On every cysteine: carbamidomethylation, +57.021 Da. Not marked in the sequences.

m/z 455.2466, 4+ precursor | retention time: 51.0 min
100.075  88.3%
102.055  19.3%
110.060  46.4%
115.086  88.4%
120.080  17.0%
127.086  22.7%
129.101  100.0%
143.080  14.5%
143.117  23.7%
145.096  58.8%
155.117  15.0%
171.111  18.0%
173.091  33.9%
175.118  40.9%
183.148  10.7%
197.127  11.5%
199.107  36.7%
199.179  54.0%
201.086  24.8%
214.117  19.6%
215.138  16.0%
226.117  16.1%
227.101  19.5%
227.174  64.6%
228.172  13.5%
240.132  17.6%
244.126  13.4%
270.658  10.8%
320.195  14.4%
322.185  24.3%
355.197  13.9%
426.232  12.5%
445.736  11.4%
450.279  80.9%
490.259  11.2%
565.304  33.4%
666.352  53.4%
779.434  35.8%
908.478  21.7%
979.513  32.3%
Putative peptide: ATPEKAAAVAELTDKFR
Posterior probability: 99%
Alternative assignments: -
Mods: none
Molecular formula: C80H132N22O26
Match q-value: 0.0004
Protein's organism: Streptomyces coelicolor
Stretches of unproven order: A1-T2, P3-V9
Assigned peaks:
ion	m/z
imm. E	102.055
imm. F	120.080
a2	145.096
b2	173.091
y1	175.118
int AAA	214.117
y2	322.185
int PEK	355.197
int PEKA	426.232
y7-H2O^2+	445.736
y3	450.279
y8^2+	490.259
y4	565.304
y5	666.352
y6	779.434
y7	908.478
y8	979.513

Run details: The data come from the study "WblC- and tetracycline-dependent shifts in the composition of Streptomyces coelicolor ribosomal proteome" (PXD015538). This sample is of Streptomyces coelicolor A3(2) origin. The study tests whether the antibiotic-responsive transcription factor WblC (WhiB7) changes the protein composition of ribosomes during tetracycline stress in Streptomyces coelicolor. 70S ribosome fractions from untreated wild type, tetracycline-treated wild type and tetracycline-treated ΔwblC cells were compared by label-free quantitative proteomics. Experimental condition: strain: A3(2); material: 70S ribosome fraction; genotype: wblC deletion mutant; treatment: tetracycline; dose: 0.25 µg/ml; time: 2 h. The proteins were cleaved with trypsin. The instrument in this experiment was Q Exactive; ions were fragmented by HCD.